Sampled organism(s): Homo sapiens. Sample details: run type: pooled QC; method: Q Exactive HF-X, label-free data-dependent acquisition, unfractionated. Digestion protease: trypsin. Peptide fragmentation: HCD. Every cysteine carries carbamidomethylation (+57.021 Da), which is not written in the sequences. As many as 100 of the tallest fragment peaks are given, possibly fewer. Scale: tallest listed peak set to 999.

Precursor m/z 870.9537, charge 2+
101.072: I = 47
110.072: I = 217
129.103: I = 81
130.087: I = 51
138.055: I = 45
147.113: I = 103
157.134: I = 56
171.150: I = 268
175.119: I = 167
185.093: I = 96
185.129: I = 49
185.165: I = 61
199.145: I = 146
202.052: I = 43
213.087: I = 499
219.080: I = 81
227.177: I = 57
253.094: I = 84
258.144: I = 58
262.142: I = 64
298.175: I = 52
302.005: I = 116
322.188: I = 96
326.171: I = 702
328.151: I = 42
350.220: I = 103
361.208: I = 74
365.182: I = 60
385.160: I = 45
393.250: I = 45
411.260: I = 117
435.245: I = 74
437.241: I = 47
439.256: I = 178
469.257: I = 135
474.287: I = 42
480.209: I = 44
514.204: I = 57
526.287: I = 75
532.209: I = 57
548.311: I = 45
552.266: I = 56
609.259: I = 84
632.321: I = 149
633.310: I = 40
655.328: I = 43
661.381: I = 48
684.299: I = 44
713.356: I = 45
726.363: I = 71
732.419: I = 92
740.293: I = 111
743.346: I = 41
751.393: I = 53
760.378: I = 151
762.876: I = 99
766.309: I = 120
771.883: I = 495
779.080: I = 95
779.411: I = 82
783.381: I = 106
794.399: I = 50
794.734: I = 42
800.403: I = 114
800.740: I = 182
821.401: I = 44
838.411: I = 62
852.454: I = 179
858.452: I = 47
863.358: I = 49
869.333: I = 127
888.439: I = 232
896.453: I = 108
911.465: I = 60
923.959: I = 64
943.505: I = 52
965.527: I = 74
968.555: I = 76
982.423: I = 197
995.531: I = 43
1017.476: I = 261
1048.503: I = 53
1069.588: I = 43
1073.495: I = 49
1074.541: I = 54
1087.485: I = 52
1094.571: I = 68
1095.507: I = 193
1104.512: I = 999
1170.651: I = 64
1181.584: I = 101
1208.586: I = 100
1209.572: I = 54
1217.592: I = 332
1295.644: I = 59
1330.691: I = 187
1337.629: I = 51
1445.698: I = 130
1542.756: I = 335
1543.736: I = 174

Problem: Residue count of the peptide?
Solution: It has 14 residues.

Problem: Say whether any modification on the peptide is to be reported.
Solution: No modifications to list.

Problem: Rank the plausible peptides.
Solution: {"VVPDLLSEQQYFFR": 0.99}

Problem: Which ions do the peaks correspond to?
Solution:
101.072  Q immonium
171.150  a2
175.119  y1
199.145  b2
322.188  y2
326.171  internal PDL
439.256  internal PDLL
469.257  y3
526.287  internal PDLLS
632.321  y4
655.328  internal PDLLSE
743.346  y5-NH3
760.378  y5
762.876  y12-H2O++
771.883  y12++
888.439  y6
1017.476  y7
1087.485  y8-NH3
1104.512  y8
1217.592  y9
1330.691  y10
1445.698  y11
1542.756  y12

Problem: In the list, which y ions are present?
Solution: y1, y2, y3, y4, y5, y6, y7, y8, y9, y10, y11 and y12.